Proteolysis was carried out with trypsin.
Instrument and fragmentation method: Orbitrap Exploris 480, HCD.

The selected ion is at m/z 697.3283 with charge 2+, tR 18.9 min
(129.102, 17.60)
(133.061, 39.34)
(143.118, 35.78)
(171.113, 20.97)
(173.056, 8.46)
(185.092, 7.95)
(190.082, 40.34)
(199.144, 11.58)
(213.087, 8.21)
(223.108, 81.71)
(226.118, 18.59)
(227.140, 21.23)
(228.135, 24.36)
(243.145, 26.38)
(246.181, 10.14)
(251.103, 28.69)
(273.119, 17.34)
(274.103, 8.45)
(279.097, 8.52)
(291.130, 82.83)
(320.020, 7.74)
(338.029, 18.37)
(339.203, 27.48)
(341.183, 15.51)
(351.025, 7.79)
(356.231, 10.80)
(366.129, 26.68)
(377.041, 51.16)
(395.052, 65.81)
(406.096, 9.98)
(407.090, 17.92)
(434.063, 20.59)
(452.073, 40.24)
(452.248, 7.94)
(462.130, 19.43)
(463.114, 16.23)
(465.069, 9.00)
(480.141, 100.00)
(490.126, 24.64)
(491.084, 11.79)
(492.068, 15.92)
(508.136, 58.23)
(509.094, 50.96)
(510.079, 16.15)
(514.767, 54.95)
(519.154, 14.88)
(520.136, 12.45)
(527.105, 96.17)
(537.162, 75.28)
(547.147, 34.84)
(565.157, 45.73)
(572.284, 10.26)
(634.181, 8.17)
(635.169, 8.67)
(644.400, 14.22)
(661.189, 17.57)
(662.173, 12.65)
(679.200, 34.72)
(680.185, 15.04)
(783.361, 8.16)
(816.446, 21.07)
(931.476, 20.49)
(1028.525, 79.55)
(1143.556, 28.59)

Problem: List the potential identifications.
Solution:
1) SYDPDGDGLVEVK: 99%

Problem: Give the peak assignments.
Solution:
223.108	a2
1028.525	y10
514.767	y10^2
251.103	b2
1143.556	y11
366.129	b3
816.446	y8
931.476	y9
129.102	y1-H2O
644.400	y6
572.284	y11^2
246.181	y2

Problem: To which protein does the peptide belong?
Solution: Copper amine oxidase N-terminal domain-containing protein (SAMN02745219_01476, A0A1M6FI47, Desulfofundulus thermosubterraneus), residues 186 to 198.

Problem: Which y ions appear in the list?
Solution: y2, y6, y8, y9, y10 and y11.

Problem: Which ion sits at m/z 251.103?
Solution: The ion b2 accounts for m/z 251.103: the first 2 residues (SY), charge 1+.